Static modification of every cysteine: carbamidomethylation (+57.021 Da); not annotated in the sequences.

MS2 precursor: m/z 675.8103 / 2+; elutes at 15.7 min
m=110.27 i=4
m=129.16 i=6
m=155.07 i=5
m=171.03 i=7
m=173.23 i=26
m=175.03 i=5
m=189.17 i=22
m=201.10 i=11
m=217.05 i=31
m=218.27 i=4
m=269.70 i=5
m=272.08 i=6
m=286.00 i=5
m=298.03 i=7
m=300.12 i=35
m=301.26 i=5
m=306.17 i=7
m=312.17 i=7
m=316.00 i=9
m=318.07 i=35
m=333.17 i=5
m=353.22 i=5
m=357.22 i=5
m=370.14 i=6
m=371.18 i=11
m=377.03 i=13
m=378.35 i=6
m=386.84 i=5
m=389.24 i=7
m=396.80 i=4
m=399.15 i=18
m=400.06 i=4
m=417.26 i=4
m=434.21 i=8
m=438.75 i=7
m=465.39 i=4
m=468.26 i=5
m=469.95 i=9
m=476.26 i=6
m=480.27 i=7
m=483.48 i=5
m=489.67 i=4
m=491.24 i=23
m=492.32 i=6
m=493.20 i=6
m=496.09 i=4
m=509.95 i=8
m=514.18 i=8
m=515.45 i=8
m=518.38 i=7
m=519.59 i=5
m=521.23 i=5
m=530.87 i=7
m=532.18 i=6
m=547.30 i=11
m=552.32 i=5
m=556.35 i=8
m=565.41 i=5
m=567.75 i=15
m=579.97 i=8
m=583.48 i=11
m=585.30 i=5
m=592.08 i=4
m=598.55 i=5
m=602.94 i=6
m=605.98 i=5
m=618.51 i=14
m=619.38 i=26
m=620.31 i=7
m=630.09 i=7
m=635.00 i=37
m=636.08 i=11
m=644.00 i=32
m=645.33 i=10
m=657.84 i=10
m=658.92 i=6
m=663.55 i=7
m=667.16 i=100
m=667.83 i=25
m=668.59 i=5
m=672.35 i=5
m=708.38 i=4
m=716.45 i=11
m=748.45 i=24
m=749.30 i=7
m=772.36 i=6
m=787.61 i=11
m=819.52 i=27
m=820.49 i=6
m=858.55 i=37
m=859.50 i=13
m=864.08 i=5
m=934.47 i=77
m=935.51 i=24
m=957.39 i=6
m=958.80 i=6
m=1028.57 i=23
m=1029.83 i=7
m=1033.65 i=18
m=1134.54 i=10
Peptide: SETVDAEQGTSAR, firm
Modified residues: none; Formula: C52H87N17O25; Calculated monoisotopic mass: 1349.6059 Da; Explained intensity: 47%; Bond coverage: 10 of 12; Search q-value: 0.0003; Protein: Tyrosine recombinase XerC (xerC, A0A1P8QNY8); Location: 337-349; Organism: Methylorubrum extorquens; Residues the ladder does not order: S1-E2, S11-A12
Peak assignments:
- y1, 175.03
- a2, 189.17
- b2, 217.05
- b3-H2O, 300.12
- b3, 318.07
- y3, 333.17
- a4, 389.24
- b4-H2O, 399.15
- b4-H2O M+1, 400.06
- y4, 434.21
- y5, 491.24
- y5 M+1, 492.32
- b5-H2O, 514.18
- b5, 532.18
- y11^2+, 567.75
- b6-H2O, 585.30
- y6, 619.38
- y6 M+1, 620.31
- precursor-H2O^2+, 667.16
- y7, 748.45
- y7 M+1, 749.30
- y8, 819.52
- y8 M+1, 820.49
- y9, 934.47
- y9 M+1, 935.51
- y10, 1033.65
- y11, 1134.54

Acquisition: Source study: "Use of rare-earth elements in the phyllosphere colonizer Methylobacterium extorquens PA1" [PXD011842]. This one is from Methylorubrum extorquens PA1. Experimental condition: strain: PA1; material: bacterial cells. The protein sample was treated with trypsin for digestion. The measurements used Orbitrap Fusion as the mass spectrometer and HCD for fragmentation. Fragment tolerance: 0.5 m/z.